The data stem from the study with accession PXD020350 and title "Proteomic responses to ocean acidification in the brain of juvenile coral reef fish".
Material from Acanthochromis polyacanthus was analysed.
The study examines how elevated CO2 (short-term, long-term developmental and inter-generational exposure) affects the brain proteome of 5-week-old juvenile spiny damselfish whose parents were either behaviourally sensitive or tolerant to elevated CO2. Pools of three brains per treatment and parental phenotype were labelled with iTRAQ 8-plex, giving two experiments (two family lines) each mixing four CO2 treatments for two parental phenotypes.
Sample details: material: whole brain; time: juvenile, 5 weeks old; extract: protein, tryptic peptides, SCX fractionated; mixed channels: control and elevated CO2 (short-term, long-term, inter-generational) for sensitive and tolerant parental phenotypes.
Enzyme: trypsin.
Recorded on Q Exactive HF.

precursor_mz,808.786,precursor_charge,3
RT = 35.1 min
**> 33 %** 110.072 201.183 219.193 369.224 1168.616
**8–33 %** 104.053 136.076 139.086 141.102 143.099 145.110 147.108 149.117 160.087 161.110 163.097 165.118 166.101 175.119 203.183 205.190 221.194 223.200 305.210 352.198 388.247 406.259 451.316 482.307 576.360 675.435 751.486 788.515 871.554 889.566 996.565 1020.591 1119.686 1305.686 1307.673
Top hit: (itraq8)-TIGVLTMVHGDNMGLVLPPR
ID confidence: 0.99
PTMs: an iTRAQ 8-plex tag on the N-terminus
Chemical formula: C100[13C]7H182N29[15N]O29S2
Intensity explained: 54%
Bonds covered: 13 of 19
Protein match: Bifunctional glutamate/proline--tRNA ligase (A0A3Q1EBQ1)
Protein positions: 1232-1251
Protein's organism: Acanthochromis polyacanthus
Neutral mass: 2423.336 Da
Order taken from the database: I2-G3, G10-D11, N12-M13, G14-V16
Fragment annotation: Imm-M = 104.053, Imm-H = 110.072, y1 = 175.119, tag ion = 305.210, y3-NH3 = 352.198, y3 = 369.224, b1 = 406.259, y4 = 482.307, b3 = 576.360, b4 = 675.435, y7 = 751.486, b5 = 788.515, b6-H2O = 871.554, b6 = 889.566, y9 = 996.565, b7 = 1020.591, b8 = 1119.686, y11 = 1168.616, y12 = 1305.686